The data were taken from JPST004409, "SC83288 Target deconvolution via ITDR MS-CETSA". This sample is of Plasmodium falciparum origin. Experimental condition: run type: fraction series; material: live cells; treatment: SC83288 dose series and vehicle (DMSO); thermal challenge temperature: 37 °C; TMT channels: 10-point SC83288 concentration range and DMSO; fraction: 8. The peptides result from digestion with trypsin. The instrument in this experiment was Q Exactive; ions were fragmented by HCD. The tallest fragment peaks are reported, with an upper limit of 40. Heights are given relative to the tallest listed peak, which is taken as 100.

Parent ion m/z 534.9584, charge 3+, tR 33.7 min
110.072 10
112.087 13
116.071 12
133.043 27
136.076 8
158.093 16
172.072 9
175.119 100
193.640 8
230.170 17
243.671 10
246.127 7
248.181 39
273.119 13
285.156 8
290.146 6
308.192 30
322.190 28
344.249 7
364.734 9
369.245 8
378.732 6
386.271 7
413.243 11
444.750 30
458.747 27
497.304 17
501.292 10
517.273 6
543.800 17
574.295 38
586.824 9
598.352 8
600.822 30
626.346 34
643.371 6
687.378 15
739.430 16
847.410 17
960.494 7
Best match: (tmt)-RQELC(cam)LGNIDR (0.99)
Theoretical neutral mass: 1601.8511 Da; Precursor mass error: +1.4 ppm; Intensity explained: 70%; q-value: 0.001; Measured neutral mass: 1601.853 Da; Residues whose order the peaks leave open: Q2-E3
Interpreted peaks: imm R-NH3 = 112.087; imm C(cam) = 133.043; y1-NH3 = 158.093; int GN = 172.072; y1 = 175.119; b1^2 = 193.640; whole tag = 230.170; y2-NH3 = 273.119; int LGN = 285.156; y2 = 290.146; b3^2 = 322.190; b4^2 = 378.732; b1 = 386.271; b5^2 = 458.747; b2-NH3 = 497.304; y4 = 517.273; b7^2 = 543.800; y5 = 574.295; b8^2 = 600.822; b3-NH3 = 626.346; b3 = 643.371; y6 = 687.378; b4-NH3 = 739.430; y7 = 847.410; y8 = 960.494